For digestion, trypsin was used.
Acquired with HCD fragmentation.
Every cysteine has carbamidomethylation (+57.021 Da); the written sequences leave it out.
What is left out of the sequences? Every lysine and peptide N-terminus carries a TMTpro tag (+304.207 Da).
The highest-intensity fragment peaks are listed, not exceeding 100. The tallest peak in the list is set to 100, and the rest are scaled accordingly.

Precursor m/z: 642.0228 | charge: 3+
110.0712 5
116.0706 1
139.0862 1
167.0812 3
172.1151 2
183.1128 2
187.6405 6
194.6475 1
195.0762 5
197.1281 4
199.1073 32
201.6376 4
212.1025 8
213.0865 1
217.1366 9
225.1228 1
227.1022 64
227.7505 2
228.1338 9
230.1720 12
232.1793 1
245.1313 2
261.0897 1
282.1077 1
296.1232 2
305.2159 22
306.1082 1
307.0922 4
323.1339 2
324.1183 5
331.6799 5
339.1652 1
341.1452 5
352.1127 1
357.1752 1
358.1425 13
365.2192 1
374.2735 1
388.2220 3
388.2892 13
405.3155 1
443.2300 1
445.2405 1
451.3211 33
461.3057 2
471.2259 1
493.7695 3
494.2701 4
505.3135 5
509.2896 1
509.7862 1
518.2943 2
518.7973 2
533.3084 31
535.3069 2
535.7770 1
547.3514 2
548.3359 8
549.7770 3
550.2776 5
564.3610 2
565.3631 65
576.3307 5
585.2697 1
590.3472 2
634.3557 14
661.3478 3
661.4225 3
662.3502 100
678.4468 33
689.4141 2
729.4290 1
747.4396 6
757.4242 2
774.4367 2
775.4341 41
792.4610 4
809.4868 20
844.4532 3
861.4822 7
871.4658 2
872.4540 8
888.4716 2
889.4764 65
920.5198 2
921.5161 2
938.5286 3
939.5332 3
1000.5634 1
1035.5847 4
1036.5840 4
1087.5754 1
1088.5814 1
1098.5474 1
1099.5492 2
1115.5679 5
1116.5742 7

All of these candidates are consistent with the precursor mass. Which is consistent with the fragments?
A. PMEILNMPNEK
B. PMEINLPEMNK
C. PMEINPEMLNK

Choice C, PMEINPEMLNK. Per candidate, the matched b and y ions number 4 for A, 8 for B and 12 for C.

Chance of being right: 0.99
Peaks accounted for: internal-PE-CO (199.1073); internal-NP (212.1025); internal-ML-CO (217.1366); internal-PE (227.1022); internal-IN (228.1338); internal-ML (245.1313); internal-ME (261.0897); whole tag (305.2159); internal-NPE-H2O (323.1339); internal-EIN-H2O (339.1652); internal-NPE (341.1452); internal-EIN (357.1752); internal-PEM (358.1425); a1 (374.2735); y1 (451.3211); internal-PEML (471.2259); a2 (505.3135); y6-H2O++ (509.2896); y6-NH3++ (509.7862); y6++ (518.2943); y6++ M+1 (518.7973); b2 (533.3084); y2-H2O (547.3514); y2-NH3 (548.3359); y2 (565.3631); internal-PEMLN (585.2697); a3 (634.3557); y3-NH3 (661.4225); b3 (662.3502); y3 (678.4468); a4 (747.4396); b4-H2O (757.4242); b4 (775.4341); y4-NH3 (792.4610); y4 (809.4868); a5 (861.4822); b5-H2O (871.4658); b5-NH3 (872.4540); b5 (889.4764); y5-H2O (920.5198); y5 (938.5286); y5 M+1 (939.5332); y6 (1035.5847); y6 M+1 (1036.5840); a7 (1087.5754); a7 M+1 (1088.5814); b7-NH3 (1098.5474); b7-NH3 M+1 (1099.5492); b7 (1115.5679)